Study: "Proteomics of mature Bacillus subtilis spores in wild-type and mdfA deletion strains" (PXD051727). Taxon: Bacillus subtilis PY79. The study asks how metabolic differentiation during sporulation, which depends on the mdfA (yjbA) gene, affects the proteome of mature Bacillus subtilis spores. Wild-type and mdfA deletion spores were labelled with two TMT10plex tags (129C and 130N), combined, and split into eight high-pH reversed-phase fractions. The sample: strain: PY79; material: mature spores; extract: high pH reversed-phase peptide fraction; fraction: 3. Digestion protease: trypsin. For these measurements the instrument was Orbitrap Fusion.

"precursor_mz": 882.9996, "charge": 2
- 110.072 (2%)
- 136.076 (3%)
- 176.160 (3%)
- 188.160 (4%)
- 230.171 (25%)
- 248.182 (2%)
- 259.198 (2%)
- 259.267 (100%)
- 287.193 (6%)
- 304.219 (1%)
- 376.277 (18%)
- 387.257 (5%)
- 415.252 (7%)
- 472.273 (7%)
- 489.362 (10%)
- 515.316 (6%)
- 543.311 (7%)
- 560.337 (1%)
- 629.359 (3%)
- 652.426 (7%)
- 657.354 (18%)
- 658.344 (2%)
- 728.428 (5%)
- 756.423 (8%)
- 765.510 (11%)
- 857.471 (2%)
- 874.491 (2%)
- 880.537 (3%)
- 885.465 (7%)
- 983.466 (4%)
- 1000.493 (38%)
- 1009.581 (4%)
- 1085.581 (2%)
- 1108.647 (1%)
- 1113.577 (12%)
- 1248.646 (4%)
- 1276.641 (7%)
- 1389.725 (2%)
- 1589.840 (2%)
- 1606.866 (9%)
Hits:
1. (+229.16)-GQGANVEDLYIK(+229.16) (confident, 99%)
Molecular formula: C73[13C]8H131N17[15N]2O24
Mass error: +1.3 ppm
Cleavages seen: 11 of 11
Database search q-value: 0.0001
Source protein: Glycine--tRNA ligase beta subunit (glyS, P54381)
Species: Bacillus subtilis
Matched peaks: 136.08: imm(Y); 230.17: intact tag; 259.20: a1; 287.19: b1; 376.28: y1; 387.26: a2; 415.25: b2; 472.27: b3; 489.36: y2; 515.32: a4; 543.31: b4; 629.36: a5; 652.43: y3; 657.35: b5; 728.43: a6; 756.42: b6; 765.51: y4; 857.47: a7; 874.49: parent-NH3 2+; 880.54: y5; 885.47: b7; 983.47: b8-NH3; 1000.49: b8; 1009.58: y6; 1085.58: a9; 1108.65: y7; 1113.58: b9; 1248.65: a10; 1276.64: b10; 1389.73: b11